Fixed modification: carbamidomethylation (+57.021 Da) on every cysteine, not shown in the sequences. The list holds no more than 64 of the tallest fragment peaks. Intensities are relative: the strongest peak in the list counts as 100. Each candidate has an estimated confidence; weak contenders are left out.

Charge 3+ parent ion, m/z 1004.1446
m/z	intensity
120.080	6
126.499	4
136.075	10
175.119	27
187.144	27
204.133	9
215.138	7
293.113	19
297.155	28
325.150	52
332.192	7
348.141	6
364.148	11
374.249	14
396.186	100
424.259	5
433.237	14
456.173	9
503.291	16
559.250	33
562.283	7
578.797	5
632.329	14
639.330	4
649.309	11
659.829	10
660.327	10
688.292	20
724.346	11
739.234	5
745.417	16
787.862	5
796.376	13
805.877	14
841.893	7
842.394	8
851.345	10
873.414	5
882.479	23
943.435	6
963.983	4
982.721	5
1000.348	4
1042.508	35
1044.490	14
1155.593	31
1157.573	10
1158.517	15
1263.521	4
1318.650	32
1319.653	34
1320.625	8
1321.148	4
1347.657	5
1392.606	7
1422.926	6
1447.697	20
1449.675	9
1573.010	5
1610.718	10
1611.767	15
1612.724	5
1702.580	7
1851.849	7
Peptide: EMDERRRQ(deam)NIAYEYLCHLEEAKR
Chance of being right: 0.70
Next best: EMDERRRQN(deam)IAYEYLCHLEEAKR, probability 0.20; EMDERRRQNIAYEYLCHLEEAKR at M+1, probability 0.10
Protein match: Ras GTPase-activating-like protein IQGAP2 (IQGAP2, Q13576); Protein positions: 27-49; Organism: Homo sapiens
Fragment assignments (first sequence): [(136.075, "immonium Y"), (175.119, "y1"), (364.148, "AYE internal"), (374.249, "y3"), (433.237, "y7-NH3^2"), (456.173, "YEY internal"), (503.291, "y4"), (632.329, "y5"), (659.829, "y10^2"), (660.327, "y10^2+i"), (724.346, "y11^2"), (745.417, "y6"), (805.877, "y12^2"), (882.479, "y7"), (1042.508, "y8"), (1155.593, "y9"), (1318.650, "y10"), (1319.653, "y10+i"), (1447.697, "y11")]

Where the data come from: organism=Homo sapiens. The sample: clinical group: histologically normal; time: adult; material: B cells; extract: basic reversed-phase peptide fractionation; method: basic reversed-phase fractionation, LTQ Orbitrap Elite; fraction: 13. Ion dissociation was performed by HCD.